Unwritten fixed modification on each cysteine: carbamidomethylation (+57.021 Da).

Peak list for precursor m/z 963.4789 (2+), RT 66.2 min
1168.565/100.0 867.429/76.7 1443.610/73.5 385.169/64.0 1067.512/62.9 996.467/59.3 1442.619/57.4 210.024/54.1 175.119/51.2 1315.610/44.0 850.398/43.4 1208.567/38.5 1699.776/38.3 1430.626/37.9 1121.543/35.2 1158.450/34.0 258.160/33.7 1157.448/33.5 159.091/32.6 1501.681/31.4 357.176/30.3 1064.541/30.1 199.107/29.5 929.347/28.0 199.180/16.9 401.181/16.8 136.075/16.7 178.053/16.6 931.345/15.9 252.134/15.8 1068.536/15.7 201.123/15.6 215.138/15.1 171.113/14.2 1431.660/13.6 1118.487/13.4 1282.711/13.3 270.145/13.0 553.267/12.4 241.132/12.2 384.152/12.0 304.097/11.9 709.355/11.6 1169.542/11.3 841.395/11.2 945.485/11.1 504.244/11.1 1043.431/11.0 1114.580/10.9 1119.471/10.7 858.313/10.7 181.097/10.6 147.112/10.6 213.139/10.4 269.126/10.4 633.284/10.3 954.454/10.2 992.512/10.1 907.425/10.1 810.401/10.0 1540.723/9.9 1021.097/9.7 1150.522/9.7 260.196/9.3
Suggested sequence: ILPTADFTAEGTGVSGAYR
Confidence: 0.90
Mods: none
Elemental formula: C85H132N22O29
Calculated monoisotopic mass: 1924.9531 Da
Precursor mass error: -5.1 ppm
Bond coverage: 12 of 18
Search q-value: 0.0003
Fragment assignments: 136.075 is imm Y, 175.119 is y1, 199.180 is a2, 252.134 is PTA-H2O internal, 270.145 is PTA internal, 385.169 is PTAD internal, 553.267 is y5, 633.284 is PTADFT internal, 709.355 is y7, 810.401 is y8, 841.395 is y17-H2O++, 850.398 is y17++, 867.429 is y9, 954.454 is parent-H2O++, 996.467 is y10, 1067.512 is y11, 1150.522 is y12-H2O, 1168.565 is y12, 1315.610 is y13, 1430.626 is y14, 1501.681 is y15, 1699.776 is y17

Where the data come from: Proteolytic enzyme: trypsin. Acquired on Q Exactive HF.